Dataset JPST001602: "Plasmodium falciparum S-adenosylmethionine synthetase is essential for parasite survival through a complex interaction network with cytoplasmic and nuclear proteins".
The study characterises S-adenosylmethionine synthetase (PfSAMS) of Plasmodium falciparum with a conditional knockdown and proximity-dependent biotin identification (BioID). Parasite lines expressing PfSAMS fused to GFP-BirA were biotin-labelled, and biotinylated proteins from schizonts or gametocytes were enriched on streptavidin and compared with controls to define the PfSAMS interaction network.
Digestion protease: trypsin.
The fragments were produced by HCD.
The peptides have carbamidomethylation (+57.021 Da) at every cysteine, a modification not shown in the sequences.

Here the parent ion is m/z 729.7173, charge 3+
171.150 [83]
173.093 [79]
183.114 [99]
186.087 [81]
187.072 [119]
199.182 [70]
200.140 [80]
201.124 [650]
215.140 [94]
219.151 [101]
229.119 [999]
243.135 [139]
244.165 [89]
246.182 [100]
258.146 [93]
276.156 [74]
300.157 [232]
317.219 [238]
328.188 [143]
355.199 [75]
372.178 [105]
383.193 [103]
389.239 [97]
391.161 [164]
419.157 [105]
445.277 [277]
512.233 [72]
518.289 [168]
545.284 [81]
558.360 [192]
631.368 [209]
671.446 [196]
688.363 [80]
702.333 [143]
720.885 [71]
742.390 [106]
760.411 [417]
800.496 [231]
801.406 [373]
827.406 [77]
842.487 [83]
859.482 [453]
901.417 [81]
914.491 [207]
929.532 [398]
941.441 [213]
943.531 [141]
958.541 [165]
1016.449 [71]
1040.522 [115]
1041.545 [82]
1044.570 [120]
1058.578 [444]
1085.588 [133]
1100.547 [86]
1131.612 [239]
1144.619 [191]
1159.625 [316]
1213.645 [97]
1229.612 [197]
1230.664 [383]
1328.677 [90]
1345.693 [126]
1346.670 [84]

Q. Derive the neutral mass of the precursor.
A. 2186.130 Da, from (m/z − 1.00728) × 3.

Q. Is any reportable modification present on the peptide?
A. Modifications to report: none.

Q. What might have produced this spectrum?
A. VKEESEVIEGEVVEIEIEK 98%

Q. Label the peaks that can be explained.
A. y(2)-H2O 258.146 | y(2) 276.156 | int(IEG) 300.157 | int(EVV) 328.188 | int(EIE) 372.178 | y(3) 389.239 | y(4) 518.289 | y(5) 631.368 | b(6) 702.333 | y(6)-H2O 742.390 | y(6) 760.411 | b(7) 801.406 | y(7) 859.482 | b(8) 914.491 | y(8) 958.541 | b(10) 1100.547 | y(10) 1144.619 | b(11) 1229.612 | b(12) 1328.677

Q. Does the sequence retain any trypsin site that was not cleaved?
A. 1 altogether: after K2.

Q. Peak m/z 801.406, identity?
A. The peak at m/z 801.406 is b(7): the first 7 residues (VKEESEV), charge 1+.

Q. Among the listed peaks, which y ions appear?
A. y2, y3, y4, y5, y6, y7, y8 and y10.

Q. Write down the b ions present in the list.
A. b6, b7, b8, b10, b11 and b12.